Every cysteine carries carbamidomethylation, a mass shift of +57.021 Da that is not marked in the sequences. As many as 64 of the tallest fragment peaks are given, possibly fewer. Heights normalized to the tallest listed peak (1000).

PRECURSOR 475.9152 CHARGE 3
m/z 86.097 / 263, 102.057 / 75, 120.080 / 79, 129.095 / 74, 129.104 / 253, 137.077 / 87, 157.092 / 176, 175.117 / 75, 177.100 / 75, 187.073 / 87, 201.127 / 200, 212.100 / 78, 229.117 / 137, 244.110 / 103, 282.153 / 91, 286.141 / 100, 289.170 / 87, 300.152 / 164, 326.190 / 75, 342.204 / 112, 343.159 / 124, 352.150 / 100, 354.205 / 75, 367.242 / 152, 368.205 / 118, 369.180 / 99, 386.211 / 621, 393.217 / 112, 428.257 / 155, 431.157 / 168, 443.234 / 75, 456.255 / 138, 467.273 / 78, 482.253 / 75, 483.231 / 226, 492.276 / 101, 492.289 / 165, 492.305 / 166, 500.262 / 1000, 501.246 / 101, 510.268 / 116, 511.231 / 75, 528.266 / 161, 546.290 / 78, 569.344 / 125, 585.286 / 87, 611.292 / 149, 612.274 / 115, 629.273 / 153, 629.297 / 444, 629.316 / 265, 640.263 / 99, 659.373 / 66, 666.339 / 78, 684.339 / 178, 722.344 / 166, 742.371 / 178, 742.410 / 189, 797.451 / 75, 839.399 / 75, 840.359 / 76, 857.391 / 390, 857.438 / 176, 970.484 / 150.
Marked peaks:
86.097,imm(L/I)
129.104,a2
175.117,y1
286.141,b3
300.152,internal EGL
343.159,b4
368.205,y3-H2O
369.180,y3-NH3
386.211,y3
483.231,y4-NH3
500.262,y4
611.292,y5-H2O
612.274,y5-NH3
629.297,y5
666.339,b7-H2O
684.339,b7
742.371,y6
797.451,b8
839.399,y7-H2O
857.391,y7
970.484,y8
Candidates:
1. GVEGLIDIENPNR 0.99
PTMs: none; Error: -1.5 ppm; Bond coverage: 9 of 12; Protein: 28 kDa heat- and acid-stable phosphoprotein (PDAP1, Q13442); Observed mass: 1424.724 Da; Order taken from the database: G1-E3, P11-N12

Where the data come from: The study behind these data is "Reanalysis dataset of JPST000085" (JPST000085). The sample analysed here came from Homo sapiens. The sample: strain: 585A1 induced pluripotent stem cell line; material: cells. The sample was digested using trypsin. Acquisition instrument: TripleTOF 5600.